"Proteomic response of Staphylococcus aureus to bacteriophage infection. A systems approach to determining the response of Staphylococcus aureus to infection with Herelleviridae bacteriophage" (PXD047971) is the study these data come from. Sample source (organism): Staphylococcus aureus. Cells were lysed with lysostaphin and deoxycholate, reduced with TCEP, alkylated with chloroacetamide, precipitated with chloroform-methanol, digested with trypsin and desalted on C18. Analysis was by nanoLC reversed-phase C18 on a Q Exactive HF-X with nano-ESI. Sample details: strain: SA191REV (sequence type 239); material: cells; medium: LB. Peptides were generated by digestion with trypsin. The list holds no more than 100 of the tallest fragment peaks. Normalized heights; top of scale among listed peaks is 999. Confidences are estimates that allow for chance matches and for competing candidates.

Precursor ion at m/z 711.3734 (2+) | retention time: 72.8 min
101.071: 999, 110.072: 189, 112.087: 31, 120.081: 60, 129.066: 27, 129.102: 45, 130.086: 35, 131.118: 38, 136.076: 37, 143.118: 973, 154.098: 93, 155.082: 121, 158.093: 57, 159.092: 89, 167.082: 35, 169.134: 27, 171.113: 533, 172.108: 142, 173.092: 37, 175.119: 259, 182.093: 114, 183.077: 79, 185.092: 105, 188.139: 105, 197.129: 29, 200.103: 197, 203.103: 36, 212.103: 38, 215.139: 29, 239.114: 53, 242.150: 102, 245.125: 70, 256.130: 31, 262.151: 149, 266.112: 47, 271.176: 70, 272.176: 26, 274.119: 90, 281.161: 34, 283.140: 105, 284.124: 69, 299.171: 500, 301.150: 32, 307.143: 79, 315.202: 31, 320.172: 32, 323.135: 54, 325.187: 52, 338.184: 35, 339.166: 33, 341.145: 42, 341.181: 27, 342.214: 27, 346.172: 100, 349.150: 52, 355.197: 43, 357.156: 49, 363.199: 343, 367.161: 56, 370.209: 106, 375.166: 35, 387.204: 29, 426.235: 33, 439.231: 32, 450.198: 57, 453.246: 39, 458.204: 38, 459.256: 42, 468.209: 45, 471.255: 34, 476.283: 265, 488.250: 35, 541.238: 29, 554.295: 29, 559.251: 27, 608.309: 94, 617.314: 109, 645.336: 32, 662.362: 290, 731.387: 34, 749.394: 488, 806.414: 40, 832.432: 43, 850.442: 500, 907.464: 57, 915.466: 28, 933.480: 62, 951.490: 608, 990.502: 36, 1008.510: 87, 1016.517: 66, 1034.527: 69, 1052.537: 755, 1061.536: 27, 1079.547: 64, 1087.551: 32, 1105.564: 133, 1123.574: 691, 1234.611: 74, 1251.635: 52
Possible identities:
1. GLQATTTSWITSR, probability 0.99
Modifications: none
Elemental formula: C61H100N18O21
Calculated monoisotopic mass: 1420.7310 Da
Mass error: +0.8 ppm
Intensity explained: 80%
Bonds covered: 11 of 12
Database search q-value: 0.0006
Protein's organism: Staphylococcus aureus
Precursor neutral mass: 1420.732 Da
Specificity: one end was not made by the enzyme
Order not fixed by the main ion series: G1-L2
Fragment ions:
imm(Q)	101.071
imm(R-NH3)	112.087
a2+	143.118
int AT-H2O	155.082
y1-NH3+	158.093
imm(W)	159.092
b2+	171.113
int QA-CO	172.108
int AT	173.092
y1+	175.119
int TT-H2O	185.092
int IT-H2O	197.129
int QA	200.103
int TT	203.103
int IT	215.139
int LQ	242.150
y2-NH3+	245.125
y2+	262.151
a3+	271.176
int SW	274.119
b3-H2O+	281.161
int QAT-H2O	283.140
b3+	299.171
int QAT	301.150
a4+	342.214
y3-NH3+	346.172
int TSW-H2O	357.156
y3+	363.199
b4+	370.209
int TSW	375.166
int SWI	387.204
b5-H2O+	453.246
y4-NH3+	459.256
b5+	471.255
y4+	476.283
int TSWI	488.250
b6-H2O+	554.295
y11-H2O++	617.314
y5-NH3+	645.336
y5+	662.362
y6-H2O+	731.387
y6+	749.394
y7-H2O+	832.432
y7+	850.442
y8-H2O+	933.480
y8+	951.490
y9-H2O+	1034.527
y9+	1052.537
y10-H2O+	1105.564
y10+	1123.574
y11-NH3+	1234.611
y11+	1251.635